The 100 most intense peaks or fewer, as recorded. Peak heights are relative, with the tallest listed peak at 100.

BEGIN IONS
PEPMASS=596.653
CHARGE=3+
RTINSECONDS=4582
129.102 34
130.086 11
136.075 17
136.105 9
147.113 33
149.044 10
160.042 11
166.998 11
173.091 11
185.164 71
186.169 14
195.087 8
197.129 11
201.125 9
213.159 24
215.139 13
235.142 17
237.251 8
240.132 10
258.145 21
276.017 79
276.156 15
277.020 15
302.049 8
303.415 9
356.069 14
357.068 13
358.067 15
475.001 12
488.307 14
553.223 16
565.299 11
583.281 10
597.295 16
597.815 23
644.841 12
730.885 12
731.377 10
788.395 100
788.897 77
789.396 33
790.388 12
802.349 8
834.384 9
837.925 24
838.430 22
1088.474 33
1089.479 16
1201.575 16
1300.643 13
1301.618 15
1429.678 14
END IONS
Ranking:
1. LVDTAGIRETEDIVEK, 90%
Formula: C76H130N20O29
Share of listed intensity explained: 51%
Backbone bonds with an ion: 7 of 15
Species: Bacillus atrophaeus
Assignments:
- 788.395: y14^2+
- 788.897: y14^2+ 13C
- 185.164: a2
- 129.102: y1-18
- 789.396: y14^2+ 13C2
- 147.113: y1
- 213.159: b2
- 837.925: y15^2+
- 838.430: y15^2+ 13C
- 258.145: y2-18
- 276.156: y2
- 488.307: y4
- 186.169: a2 13C
- 1300.643: b12
- 730.885: y13^2+
- 644.841: y11^2+
- 130.086: y1-17
- 173.091: internal TA

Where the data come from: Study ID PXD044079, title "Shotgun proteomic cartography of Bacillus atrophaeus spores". Species sampled: Bacillus atrophaeus ATCC 9372. Sample conditions: strain: ATCC 9372; material: spores; extract: SDS-PAGE single band, trypsin digest. Proteolytic enzyme: trypsin. Instrument used: Q Exactive HF.